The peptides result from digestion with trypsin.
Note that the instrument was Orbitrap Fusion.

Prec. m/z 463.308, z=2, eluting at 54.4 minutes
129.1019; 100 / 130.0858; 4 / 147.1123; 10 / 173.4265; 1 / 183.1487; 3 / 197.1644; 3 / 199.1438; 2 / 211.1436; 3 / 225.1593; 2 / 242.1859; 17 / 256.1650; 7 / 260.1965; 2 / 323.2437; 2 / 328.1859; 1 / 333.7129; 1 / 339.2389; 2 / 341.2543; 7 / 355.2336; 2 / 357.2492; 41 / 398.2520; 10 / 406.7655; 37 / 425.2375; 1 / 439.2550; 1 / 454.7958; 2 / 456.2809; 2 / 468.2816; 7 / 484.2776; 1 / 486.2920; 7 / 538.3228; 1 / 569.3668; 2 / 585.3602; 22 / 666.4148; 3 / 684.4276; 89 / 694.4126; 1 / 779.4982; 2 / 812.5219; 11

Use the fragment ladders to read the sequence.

Precursor m/z 463.308, charge 2+, neutral mass 924.601 Da.

y-ion series, C-terminus onward, starting at 19.018 (water plus a proton):
y1 147.1123: +128.0945 = K
y2 260.1965: +113.0842 = L/I
y3 357.2492: +97.0527 = P
y4 486.2920: +129.0428 = E
y5 585.3602: +99.0682 = V
y6 684.4276: +99.0674 = V
y7 812.5219: +128.0943 = K
Remainder from the last y ion to MH+: 113.09 = L/I

b ions read from the N-terminal end; the starting point is a proton (1.007):
b2 242.1859: +241.1786 = a gap, perhaps K + L/I
b3 341.2543: +99.0684 = V
b5 569.3668: +228.1125 = a gap, perhaps D + L/I, or E + V, or M + P
b6 666.4148: +97.0480 = P
b7 779.4982: +113.0834 = L/I
Last b -> MH+ - H2O (whole peptide): 128.10 = K

The assignment is IKVVEPLK, and calculation gives its mass as 924.601 Da. The ladders do not distinguish L from I.

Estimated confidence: 99%
Interpreted peaks: {"y1-H2O": 129.1019, "y1-NH3": 130.0858, "y1": 147.1123, "int PL-CO": 183.1487, "int VV": 199.1438, "int PL": 211.1436, "b2-NH3": 225.1593, "b2": 242.1859, "y2": 260.1965, "b3-H2O": 323.2437, "int VVE": 328.1859, "b6(2+)": 333.7129, "y3-H2O": 339.2389, "b3": 341.2543, "y3": 357.2492, "y7-NH3(2+)": 398.2520, "y7(2+)": 406.7655, "int VVEP": 425.2375, "int VEPL": 439.2550, "p-NH3(2+)": 454.7958, "int KVVE": 456.2809, "y4-H2O": 468.2816, "y4": 486.2920, "b5": 569.3668, "y5": 585.3602, "b6": 666.4148, "y6": 684.4276, "b7": 779.4982, "y7": 812.5219}